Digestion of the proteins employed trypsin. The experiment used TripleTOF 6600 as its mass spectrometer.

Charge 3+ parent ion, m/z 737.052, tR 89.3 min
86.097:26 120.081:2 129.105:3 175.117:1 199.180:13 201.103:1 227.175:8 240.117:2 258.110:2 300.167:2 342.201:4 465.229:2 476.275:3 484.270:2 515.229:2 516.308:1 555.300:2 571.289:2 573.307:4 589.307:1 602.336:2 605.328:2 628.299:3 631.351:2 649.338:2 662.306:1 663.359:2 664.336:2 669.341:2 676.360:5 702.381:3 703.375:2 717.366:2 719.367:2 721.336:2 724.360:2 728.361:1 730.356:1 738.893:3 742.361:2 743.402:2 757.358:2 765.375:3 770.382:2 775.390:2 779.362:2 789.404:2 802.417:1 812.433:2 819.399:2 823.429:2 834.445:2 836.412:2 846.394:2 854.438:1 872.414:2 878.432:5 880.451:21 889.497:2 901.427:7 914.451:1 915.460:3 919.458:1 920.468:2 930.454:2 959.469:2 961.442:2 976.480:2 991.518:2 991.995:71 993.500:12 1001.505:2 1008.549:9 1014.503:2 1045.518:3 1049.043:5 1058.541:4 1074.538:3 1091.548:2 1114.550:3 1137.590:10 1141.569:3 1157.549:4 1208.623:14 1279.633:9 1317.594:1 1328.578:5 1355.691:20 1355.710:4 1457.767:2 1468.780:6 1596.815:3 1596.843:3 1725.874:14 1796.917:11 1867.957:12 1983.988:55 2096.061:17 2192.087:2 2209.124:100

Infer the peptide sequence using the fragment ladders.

Precursor (3+) at m/z 737.052: neutral mass 2208.134 Da.

From a start of water plus a proton (19.018), the y ions read from the C-terminal end:
y1 175.117: +156.099 = R
y ion 476.275: +301.158 = a stretch that the mass alone does not identify
y ion 605.328: +129.053 = E
y ion 676.360: +71.032 = A
y ion 823.429: +147.069 = F
y ion 880.451: +57.022 = G
y ion 1008.549: +128.098 = K
y ion 1137.590: +129.041 = E
y ion 1208.623: +71.033 = A
y ion 1355.691: +147.068 = F
y ion 1468.780: +113.089 = L/I
y ion 1596.843: +128.063 = Q
y ion 1725.874: +129.031 = E
y ion 1796.917: +71.043 = A
y ion 1867.957: +71.040 = A
y ion 2096.061: +228.104 = a gap consistent with D + L/I, or E + V, or M + P, or N + N
Whole peptide (MH+) minus the last y ion: 113.08 = L/I

b series, N-terminal end first, starting from the mass of a proton (1.007):
b2 227.175: +226.168 = a mass that would fit L/I + L/I
b3 342.201: +115.026 = D
b5 484.270: +142.069 = a mass that would fit A + A

Joining the ladders at b 227.175 and y 2096.061: 113.09 = L/I

These steps get as far as LLDAAEQLFAEKGFAE{301.158}R, leaving the gaps open. Read L as L or I.

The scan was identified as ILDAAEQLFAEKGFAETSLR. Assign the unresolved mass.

The gap of 301.158 is TSL, calculated 301.164.
Whole peptide: calculated 2208.143 Da, measured 2208.134.

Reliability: 99%
Peaks accounted for: 175.12 y1, 476.28 y4, 605.33 y5, 676.36 y6, 823.43 y7, 880.45 y8, 1008.55 y9, 1137.59 y10, 1208.62 y11, 1355.69 y12, 1468.78 y13, 1596.84 y14, 1725.87 y15, 1796.92 y16, 1867.96 y17, 992.00 y18 2+, 2096.06 y19, 227.18 b2, 342.20 b3, 484.27 b5, 991.52 y9-NH3, 669.34 y12-H2O 2+, 854.44 y15-H2O 2+, 724.36 b7-NH3, 199.18 a2, 258.11 int(EQ), 86.10 immonium L/I, 120.08 immonium F